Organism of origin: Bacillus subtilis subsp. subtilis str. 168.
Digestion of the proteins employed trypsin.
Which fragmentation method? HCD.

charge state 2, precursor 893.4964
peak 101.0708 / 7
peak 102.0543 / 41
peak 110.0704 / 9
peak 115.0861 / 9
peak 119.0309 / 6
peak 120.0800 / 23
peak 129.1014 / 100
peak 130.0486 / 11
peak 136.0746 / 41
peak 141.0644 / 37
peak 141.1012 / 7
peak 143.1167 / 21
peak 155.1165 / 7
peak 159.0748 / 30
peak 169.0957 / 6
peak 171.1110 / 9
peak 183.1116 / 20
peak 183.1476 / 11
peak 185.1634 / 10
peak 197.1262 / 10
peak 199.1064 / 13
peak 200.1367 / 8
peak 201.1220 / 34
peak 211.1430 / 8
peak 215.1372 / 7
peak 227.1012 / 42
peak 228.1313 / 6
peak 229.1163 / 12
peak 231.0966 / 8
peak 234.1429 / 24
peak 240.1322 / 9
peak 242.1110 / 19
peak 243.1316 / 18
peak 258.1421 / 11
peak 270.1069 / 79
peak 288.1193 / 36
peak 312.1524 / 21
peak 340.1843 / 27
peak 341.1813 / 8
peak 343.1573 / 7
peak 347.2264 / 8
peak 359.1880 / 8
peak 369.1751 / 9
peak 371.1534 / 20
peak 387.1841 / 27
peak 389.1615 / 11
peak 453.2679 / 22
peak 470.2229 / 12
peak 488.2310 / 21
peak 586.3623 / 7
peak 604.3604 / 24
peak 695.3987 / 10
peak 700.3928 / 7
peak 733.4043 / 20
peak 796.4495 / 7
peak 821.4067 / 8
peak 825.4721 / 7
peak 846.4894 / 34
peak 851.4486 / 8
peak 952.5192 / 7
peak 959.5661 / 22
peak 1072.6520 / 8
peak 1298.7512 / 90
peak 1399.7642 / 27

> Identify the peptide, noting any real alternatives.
{"GTEVTPELLLETGVISK": "99%"}

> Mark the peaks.
y2 234.14; y3 347.23; y6 604.36; y7 733.40; y8 846.49; y9 959.57; y10 1072.65; y12 1298.75; y13^2 700.39; b2 159.07; b3 288.12; b4 387.18; b5 488.23; y1-H2O 129.10; b2-H2O 141.06; b3-H2O 270.11; b4-H2O 369.18; b5-H2O 470.22; a4 359.19; int. TGV-H2O 240.13; int. TGV 258.14; int. PEL 340.18; int. PELL 453.27; immonium E 102.05